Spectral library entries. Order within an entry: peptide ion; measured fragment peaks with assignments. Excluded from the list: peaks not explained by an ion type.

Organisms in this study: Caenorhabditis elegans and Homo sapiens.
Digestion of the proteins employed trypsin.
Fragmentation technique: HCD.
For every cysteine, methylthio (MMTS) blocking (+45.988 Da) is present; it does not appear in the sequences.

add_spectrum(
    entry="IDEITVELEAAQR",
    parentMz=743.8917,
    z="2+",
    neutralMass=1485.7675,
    mz=[175.119, 197.129, 201.123, 215.139, 225.124, 229.119, 243.135, 245.077, 286.152, 303.178, 330.166, 340.151, 358.161, 374.215, 443.252, 445.252, 459.210, 471.245, 554.282, 574.294, 687.378, 798.409, 816.420, 915.489, 1016.537, 1129.621, 1258.658, 1373.682],
    intensity=[16.97, 11.95, 24.98, 16.03, 2.57, 71.63, 9.80, 29.44, 5.02, 3.82, 12.65, 4.56, 71.97, 8.42, 9.32, 23.69, 7.60, 4.65, 6.87, 20.87, 34.89, 7.29, 63.82, 44.82, 100.00, 17.90, 6.41, 6.48],
    ann=["y1", "internal-IT-H2O", "a2", "internal-IT", "internal-EI-H2O", "b2", "internal-EI", "internal-DE", "y2-NH3", "y2", "a3", "b3-H2O", "b3", "y3", "a4", "y4", "internal-DEIT", "b4", "b5-H2O", "y5", "y6", "y7-H2O", "y7", "y8", "y9", "y10", "y11", "y12"]
)
ID confidence: firm

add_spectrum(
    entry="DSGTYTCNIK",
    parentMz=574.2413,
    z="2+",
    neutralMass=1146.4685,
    mz=[129.102, 130.086, 131.082, 136.076, 147.113, 159.076, 175.071, 185.056, 203.066, 237.123, 242.077, 260.197, 264.047, 265.118, 343.124, 357.213, 361.135, 365.094, 374.240, 478.179, 523.236, 528.157, 624.283, 787.348, 888.391, 927.404, 945.414],
    intensity=[22.67, 18.03, 15.64, 44.02, 23.41, 9.13, 100.00, 53.96, 35.18, 23.58, 39.23, 14.20, 14.58, 12.93, 16.71, 5.35, 8.88, 23.97, 16.43, 9.37, 32.25, 11.60, 66.80, 54.30, 10.69, 10.28, 29.69],
    ann=["y1-H2O", "y1-NH3", "internal-GT-CO", "Imm-Y", "y1", "internal-GT", "a2", "b2-H2O", "b2", "internal-TY-CO", "b3-H2O", "y2", "internal-CN", "internal-TY", "b4-H2O", "y3-NH3", "b4", "internal-TCN", "y3", "internal-TCNI", "y4", "internal-YTCN", "y5", "y6", "y7", "y8-H2O", "y8"]
)
ID confidence: firm

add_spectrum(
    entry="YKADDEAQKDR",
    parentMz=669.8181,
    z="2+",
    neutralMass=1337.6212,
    mz=[136.076, 175.119, 292.166, 617.335, 746.377, 861.408, 976.431, 1047.468],
    intensity=[28.45, 35.41, 20.51, 19.43, 14.78, 23.26, 30.79, 100.00],
    ann=["Imm-Y", "y1", "b2", "y5", "y6", "y7", "y8", "y9"]
)
ID confidence: firm

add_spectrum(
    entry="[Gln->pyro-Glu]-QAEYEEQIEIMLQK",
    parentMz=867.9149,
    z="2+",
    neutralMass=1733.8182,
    mz=[129.102, 136.076, 147.113, 258.145, 259.093, 275.172, 293.113, 312.118, 388.255, 447.186, 475.182, 519.297, 604.227, 761.422, 874.503, 1131.599],
    intensity=[11.30, 100.00, 6.82, 17.57, 12.70, 12.94, 32.25, 21.22, 16.50, 13.67, 19.40, 30.98, 11.27, 21.73, 11.07, 14.76],
    ann=["y1-H2O", "Imm-Y", "y1", "y2-NH3", "internal-EE", "y2", "internal-EY", "b3", "y3", "a4", "b4", "y4", "b5", "y6", "y7", "y9"]
)
ID confidence: firm